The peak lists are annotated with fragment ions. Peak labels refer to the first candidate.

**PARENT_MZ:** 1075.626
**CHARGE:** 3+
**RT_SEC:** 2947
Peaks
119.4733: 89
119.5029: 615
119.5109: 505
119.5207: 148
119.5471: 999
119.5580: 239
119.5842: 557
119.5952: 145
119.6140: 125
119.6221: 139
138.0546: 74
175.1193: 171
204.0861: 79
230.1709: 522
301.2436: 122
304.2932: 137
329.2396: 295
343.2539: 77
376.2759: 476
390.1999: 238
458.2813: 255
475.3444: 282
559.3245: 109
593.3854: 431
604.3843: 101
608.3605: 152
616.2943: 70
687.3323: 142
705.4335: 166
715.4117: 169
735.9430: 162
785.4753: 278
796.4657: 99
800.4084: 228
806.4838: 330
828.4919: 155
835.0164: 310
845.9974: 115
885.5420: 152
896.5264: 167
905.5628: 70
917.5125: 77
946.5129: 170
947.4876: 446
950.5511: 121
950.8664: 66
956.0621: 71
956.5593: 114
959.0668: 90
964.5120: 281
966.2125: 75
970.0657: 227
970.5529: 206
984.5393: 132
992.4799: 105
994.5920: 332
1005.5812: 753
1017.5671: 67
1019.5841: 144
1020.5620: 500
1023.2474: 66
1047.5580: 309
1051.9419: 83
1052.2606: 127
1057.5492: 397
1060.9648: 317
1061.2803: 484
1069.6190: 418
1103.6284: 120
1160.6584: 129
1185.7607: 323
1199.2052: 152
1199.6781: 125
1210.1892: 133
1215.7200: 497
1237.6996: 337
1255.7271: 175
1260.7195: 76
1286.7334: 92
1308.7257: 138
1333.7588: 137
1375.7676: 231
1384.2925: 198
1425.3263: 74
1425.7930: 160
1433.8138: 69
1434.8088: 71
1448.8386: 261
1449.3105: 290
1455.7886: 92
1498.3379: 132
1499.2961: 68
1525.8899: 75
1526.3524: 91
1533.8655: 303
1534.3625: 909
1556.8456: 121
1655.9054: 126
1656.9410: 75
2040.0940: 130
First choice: unidentified
Observed mass: 3223.856 Da

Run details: Organism of origin: Rattus norvegicus. Conditions of this sample: material: adenohypophysis; multiplexed conditions: negative control and GnRH (gonadorelin) treated. Protease: trypsin. Acquisition details: instrument Q Exactive HF, fragmentation HCD.